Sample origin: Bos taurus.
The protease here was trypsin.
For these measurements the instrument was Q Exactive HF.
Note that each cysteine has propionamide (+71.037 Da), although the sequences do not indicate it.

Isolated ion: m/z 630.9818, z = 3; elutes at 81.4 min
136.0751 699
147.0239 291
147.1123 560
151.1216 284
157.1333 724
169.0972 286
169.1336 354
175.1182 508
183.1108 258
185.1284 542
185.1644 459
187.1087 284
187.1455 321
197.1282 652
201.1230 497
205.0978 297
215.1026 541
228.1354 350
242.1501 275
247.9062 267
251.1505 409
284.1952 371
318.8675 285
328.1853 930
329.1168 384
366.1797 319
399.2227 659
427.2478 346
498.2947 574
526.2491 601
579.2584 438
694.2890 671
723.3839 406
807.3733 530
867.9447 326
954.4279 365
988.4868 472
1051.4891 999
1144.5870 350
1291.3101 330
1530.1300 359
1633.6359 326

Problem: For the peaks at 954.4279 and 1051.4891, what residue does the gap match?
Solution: They sit 97.0612 apart, and that matches proline (P) (residue mass 97.0528).

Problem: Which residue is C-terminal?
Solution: Methionine (M)

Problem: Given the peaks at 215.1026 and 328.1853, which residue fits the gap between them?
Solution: Peak-to-peak difference 113.0827; matches leucine or isoleucine (L/I), residue mass 113.0841.

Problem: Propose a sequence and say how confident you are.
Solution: VDIVAINDPFIDLHYM[Oxidation] - secure

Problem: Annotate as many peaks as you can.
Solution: 329.12 -> y2+, 579.26 -> y4+, 694.29 -> y5+, 807.37 -> y6+, 954.43 -> y7+, 1051.49 -> y8+, 526.25 -> y8++, 215.10 -> b2+, 328.19 -> b3+, 427.25 -> b4+, 498.29 -> b5+, 187.11 -> a2+, 284.20 -> int. IVA, 366.18 -> int. DLH, 399.22 -> int. DIVA, 723.38 -> int. PFIDLH, 136.08 -> imm. Y

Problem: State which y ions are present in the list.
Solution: y2, y4, y5, y6, y7 and y8.